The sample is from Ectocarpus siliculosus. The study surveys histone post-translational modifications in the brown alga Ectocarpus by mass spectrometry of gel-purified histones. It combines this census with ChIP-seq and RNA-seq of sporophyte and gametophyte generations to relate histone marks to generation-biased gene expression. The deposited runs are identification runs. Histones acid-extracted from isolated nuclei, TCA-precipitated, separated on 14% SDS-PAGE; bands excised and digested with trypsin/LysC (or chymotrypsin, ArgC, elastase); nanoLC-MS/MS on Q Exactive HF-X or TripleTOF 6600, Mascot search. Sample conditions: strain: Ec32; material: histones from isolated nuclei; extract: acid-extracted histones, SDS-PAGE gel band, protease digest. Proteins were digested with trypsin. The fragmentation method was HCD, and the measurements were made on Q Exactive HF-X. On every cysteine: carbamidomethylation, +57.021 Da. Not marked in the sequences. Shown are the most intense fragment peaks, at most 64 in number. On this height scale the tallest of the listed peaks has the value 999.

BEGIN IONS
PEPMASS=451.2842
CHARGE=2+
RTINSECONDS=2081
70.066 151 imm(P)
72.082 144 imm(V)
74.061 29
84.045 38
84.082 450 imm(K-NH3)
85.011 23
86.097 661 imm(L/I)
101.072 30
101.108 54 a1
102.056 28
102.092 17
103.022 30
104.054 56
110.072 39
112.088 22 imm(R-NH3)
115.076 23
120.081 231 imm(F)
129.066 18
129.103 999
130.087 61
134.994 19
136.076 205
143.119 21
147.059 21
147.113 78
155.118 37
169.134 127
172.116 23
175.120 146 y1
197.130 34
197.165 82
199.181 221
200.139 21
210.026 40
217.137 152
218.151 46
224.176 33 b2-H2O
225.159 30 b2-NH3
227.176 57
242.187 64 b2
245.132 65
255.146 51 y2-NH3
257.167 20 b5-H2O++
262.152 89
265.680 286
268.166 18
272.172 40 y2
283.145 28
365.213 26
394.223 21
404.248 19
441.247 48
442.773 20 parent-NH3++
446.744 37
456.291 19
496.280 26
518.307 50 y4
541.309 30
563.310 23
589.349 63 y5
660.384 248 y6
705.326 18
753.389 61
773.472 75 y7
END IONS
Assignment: KLAAFVPR
ID confidence: 99%
Close rivals: none in contention
Chemical formula: C43H72N12O9; Error: -0.7 ppm; Explained intensity: 43%; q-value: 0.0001; Species: Ectocarpus siliculosus; Order not fixed by the main ion series: F5-V6